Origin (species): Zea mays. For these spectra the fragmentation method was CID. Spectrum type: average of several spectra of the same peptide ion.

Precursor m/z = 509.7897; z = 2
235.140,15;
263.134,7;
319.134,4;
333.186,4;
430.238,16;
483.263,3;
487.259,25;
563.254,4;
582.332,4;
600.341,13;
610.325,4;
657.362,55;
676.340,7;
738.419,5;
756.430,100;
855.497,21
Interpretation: YVVGLGPWK [99%]
Formula: C51H75N11O11
Calculated monoisotopic mass: 1017.5648 Da
Intensity explained: 89%
Cleavages seen: 7 of 8
Fragment assignments:
235.140,15 <a2>;
263.134,7 <b2>;
319.134,4 <unknown>;
333.186,4 <y2>;
430.238,16 <y3>;
483.263,3 <unknown>;
487.259,25 <y4>;
563.254,4 <unknown>;
582.332,4 <unknown>;
600.341,13 <y5>;
610.325,4 <unknown>;
657.362,55 <y6>;
676.340,7 <unknown>;
738.419,5 <unknown>;
756.430,100 <y7>;
855.497,21 <y8>